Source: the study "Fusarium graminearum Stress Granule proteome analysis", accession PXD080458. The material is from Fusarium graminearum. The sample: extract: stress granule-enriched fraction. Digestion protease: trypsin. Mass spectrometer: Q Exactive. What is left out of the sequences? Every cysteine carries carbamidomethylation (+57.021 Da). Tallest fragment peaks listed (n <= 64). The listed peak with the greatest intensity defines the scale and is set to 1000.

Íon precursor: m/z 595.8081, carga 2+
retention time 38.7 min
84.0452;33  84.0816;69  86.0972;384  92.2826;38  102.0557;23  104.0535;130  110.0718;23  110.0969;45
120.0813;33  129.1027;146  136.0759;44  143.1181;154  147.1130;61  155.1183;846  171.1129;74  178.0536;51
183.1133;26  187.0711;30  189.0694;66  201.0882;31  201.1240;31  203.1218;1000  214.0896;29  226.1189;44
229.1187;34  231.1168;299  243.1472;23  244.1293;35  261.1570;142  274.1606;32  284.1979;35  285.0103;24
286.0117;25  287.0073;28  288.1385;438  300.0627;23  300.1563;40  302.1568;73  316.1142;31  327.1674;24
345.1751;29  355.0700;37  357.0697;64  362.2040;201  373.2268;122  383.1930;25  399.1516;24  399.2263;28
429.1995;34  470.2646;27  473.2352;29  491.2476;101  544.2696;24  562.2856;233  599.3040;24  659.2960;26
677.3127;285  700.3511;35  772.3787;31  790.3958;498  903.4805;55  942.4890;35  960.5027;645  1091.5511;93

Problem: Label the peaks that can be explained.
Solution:
84.05 → imm(E-H2O)
84.08 → imm(K-NH3)
86.10 → imm(L/I)
102.06 → imm(E)
104.05 → imm(M)
129.10 → y1-H2O+
143.12 → int(GI-CO)
147.11 → y1+
171.11 → int(GI)
187.07 → int(DA)
189.07 → int(MG)
201.09 → int(AE)
201.12 → int(LD-CO)
203.12 → a2+
229.12 → int(LD)
231.12 → b2+
243.15 → y2-H2O+
244.13 → y2-NH3+
261.16 → y2+
284.20 → int(GIL)
288.14 → b3+
300.16 → int(LDA)
302.16 → int(MGI)
316.11 → int(DAE)
345.18 → y3-NH3+
362.20 → y3+
399.23 → int(GILD)
429.20 → int(LDAE)
473.24 → y4-H2O+
491.25 → y4+
544.27 → y5-H2O+
562.29 → y5+
659.30 → y6-H2O+
677.31 → y6+
772.38 → y7-H2O+
790.40 → y7+
903.48 → y8+
942.49 → y9-H2O+
960.50 → y9+
1091.55 → y10+

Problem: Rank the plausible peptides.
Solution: VMGILDAETNK
Match confidence: very strong

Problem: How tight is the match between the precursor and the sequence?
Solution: Error +0.3 ppm vs. calculated m/z 595.8079.

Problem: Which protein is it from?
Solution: Tetrapyrrole biosynthesis uroporphyrinogen III synthase domain-containing protein (FUG_LOCUS356387, A0A2H3GIJ2, Gibberella zeae), residues 255 to 265.